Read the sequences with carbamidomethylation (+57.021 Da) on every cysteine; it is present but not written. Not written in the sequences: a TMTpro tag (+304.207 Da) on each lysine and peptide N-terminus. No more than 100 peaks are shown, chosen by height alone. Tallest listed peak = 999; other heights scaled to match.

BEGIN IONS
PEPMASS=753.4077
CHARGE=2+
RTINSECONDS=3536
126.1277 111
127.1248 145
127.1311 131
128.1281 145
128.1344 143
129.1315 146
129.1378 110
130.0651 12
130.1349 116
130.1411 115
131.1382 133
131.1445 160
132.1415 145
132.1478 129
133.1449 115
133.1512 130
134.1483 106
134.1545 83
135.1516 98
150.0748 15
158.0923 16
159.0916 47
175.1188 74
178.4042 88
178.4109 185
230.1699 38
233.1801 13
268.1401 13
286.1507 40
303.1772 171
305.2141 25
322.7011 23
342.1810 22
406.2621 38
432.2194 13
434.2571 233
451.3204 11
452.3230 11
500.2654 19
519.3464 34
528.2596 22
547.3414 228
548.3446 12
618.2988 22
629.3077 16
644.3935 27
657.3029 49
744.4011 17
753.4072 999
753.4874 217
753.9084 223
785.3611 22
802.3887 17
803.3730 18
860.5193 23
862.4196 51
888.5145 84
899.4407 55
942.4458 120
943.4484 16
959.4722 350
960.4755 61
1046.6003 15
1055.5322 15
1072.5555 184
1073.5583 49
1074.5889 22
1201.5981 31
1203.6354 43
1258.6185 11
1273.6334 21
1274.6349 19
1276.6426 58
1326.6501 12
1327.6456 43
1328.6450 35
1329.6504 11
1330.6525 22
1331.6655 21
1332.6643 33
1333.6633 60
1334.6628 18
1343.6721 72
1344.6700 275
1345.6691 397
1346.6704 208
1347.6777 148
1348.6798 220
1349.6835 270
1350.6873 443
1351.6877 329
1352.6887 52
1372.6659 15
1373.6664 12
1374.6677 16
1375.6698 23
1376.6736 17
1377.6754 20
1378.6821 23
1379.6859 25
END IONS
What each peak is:
m/z 753.4072: prec^2+
m/z 959.4722: y7
m/z 434.2571: b1
m/z 547.3414: b2
m/z 753.9084: prec^2+ iso1
m/z 1072.5555: y8
m/z 303.1772: y2
m/z 131.1445: reporter ion
m/z 129.1315: reporter ion
m/z 127.1248: reporter ion
m/z 128.1281: reporter ion
m/z 132.1415: reporter ion
m/z 128.1344: reporter ion
m/z 131.1382: reporter ion
m/z 127.1311: reporter ion
m/z 133.1512: reporter ion
m/z 132.1478: reporter ion
m/z 942.4458: y7-17
m/z 130.1349: reporter ion
m/z 130.1411: reporter ion
m/z 133.1449: reporter ion
m/z 126.1277: reporter ion
m/z 129.1378: reporter ion
m/z 134.1483: reporter ion
m/z 135.1516: reporter ion
m/z 888.5145: b5
m/z 134.1545: reporter ion
m/z 175.1188: y1
m/z 960.4755: y7 iso1
m/z 862.4196: y6
m/z 1073.5583: y8 iso1
m/z 657.3029: internal-PPFWE
m/z 159.0916: imm W
m/z 1203.6354: b7
m/z 286.1507: y2-17
m/z 406.2621: a1
m/z 519.3464: a2
m/z 644.3935: b3
m/z 305.2141: whole tag
m/z 860.5193: a5
m/z 618.2988: y4
m/z 1074.5889: b6
m/z 342.1810: internal-PPF
m/z 528.2596: internal-PPFW
m/z 785.3611: internal-PPFWEQ
m/z 744.4011: prec-18^2+
m/z 943.4484: y7-17 iso1
m/z 158.0923: y1-17
m/z 1055.5322: y8-17
m/z 1046.6003: a6
m/z 432.2194: y3
m/z 548.3446: b2 iso1
Rank 1: ELPPFWEQR
Est. probability: 0.99
Next best: none found
PTMs: only the fixed ones; Molecular formula: C65[13C]7H105N15[15N]2O18; Share of listed intensity explained: 60%; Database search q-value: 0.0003; From protein: Helicase-like transcription factor (HLTF, Q14527); Order taken from the database: P4-F5

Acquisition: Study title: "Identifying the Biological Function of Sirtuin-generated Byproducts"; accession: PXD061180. In terms of species, the sample is from Homo sapiens. Protein digestion was performed with trypsin. Fragmentation was carried out by HCD, with Orbitrap Fusion Lumos as the instrument.